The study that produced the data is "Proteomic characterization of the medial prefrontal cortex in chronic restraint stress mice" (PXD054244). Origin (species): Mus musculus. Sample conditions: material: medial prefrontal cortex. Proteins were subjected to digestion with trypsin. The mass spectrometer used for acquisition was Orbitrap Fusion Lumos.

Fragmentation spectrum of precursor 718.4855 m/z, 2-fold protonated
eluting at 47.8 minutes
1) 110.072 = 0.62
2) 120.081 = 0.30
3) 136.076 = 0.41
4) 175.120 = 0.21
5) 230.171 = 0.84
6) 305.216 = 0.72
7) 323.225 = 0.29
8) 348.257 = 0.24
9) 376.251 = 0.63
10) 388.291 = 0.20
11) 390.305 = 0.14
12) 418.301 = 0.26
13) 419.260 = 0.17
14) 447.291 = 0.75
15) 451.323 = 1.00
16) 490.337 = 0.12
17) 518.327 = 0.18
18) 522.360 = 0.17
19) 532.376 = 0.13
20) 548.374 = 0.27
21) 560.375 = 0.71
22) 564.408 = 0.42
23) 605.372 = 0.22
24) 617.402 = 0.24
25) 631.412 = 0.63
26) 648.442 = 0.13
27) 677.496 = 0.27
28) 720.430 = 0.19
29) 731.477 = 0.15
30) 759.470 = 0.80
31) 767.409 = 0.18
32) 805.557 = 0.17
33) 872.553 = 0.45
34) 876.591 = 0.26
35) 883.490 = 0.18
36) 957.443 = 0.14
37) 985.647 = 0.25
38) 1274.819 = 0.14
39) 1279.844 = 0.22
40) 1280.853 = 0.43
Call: (tmtpro)-AALAQLLK(tmtpro)
Confidence: probable, 90%
Precursor mass error: +10.1 ppm | Bond coverage: 7 of 7 | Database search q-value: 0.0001 | Taxon: Mus musculus | Measured neutral mass: 1434.956 Da | Stretches of unproven order: none
Labelled peaks:
- cleaved tag, 305.216
- a1, 348.257
- b1, 376.251
- b2, 447.291
- y1, 451.323
- a3, 532.376
- b3, 560.375
- y2, 564.408
- b4, 631.412
- y3, 677.496
- a5, 731.477
- b5, 759.470
- y4, 805.557
- b6, 872.553
- y5, 876.591
- b7, 985.647